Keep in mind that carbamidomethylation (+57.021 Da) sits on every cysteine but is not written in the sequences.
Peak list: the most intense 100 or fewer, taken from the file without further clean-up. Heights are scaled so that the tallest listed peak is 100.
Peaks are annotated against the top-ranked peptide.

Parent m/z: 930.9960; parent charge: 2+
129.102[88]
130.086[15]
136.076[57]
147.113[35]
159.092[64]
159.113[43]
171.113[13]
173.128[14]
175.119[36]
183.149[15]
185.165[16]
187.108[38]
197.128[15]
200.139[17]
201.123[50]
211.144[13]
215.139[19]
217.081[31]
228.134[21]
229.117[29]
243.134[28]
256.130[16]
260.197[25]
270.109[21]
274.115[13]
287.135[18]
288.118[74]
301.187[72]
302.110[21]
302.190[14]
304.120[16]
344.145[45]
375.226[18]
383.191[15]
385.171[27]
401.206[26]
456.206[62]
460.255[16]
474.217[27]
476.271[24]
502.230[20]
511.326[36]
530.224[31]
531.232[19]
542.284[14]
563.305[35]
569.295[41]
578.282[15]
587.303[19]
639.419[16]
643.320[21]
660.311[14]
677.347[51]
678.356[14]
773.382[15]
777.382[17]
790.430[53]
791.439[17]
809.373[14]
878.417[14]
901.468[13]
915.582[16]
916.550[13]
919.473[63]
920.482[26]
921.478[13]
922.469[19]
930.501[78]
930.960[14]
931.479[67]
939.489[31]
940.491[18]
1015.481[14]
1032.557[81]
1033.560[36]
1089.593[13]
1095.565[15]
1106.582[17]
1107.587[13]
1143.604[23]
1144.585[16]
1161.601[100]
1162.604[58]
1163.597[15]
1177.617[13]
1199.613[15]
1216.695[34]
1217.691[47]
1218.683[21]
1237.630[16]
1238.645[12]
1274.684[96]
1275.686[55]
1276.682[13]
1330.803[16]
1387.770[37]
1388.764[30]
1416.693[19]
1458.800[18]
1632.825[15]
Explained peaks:
| m/z | ion |
|---|---|
| 129.102 | y1-H2O |
| 130.086 | y1-NH3 |
| 147.113 | y1 |
| 159.113 | a2 |
| 187.108 | b2 |
| 200.139 | int LN-CO |
| 201.123 | int DL-CO |
| 215.139 | int LE-CO |
| 217.081 | int SE |
| 228.134 | int LN |
| 229.117 | int DL |
| 243.134 | int LE |
| 256.130 | b3-H2O |
| 260.197 | y2 |
| 270.109 | int SEA-H2O |
| 288.118 | int SEA |
| 375.226 | y3 |
| 385.171 | b4-H2O |
| 401.206 | int SEAL |
| 456.206 | b5-H2O |
| 474.217 | b5 |
| 476.271 | y4 |
| 563.305 | y5 |
| 569.295 | b6-H2O |
| 587.303 | b6 |
| 677.347 | y6 |
| 678.356 | y6 13C |
| 790.430 | y7 |
| 791.439 | y7 13C |
| 901.468 | y8-H2O |
| 919.473 | y8 |
| 920.482 | y8 13C |
| 921.478 | y8 13C2 |
| 1032.557 | y9 |
| 1033.560 | y9 13C |
| 1161.601 | y10 |
| 1162.604 | y10 13C |
| 1163.597 | y10 13C2 |
| 1274.684 | y11 |
| 1275.686 | y11 13C |
| 1276.682 | y11 13C2 |
| 1387.770 | y12 |
| 1388.764 | y12 13C |
| 1458.800 | y13 |
Ranked matches:
1) SVSEALLELELNSTDLK - confident
Formula: C80H137N19O31; Theoretical neutral mass: 1859.9728 Da; Precursor error: +2.5 ppm; Matched intensity: 56%; Bonds covered: 14 of 16; Residues the ladder does not order: S1-V2, S3-E4

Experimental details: This one is from Pocillopora acuta. Experimental condition: material: whole larvae (pool of 10); time: stage 4 settler. The protein sample was treated with trypsin for digestion. The instrument in this experiment was Q Exactive HF; ions were fragmented by HCD.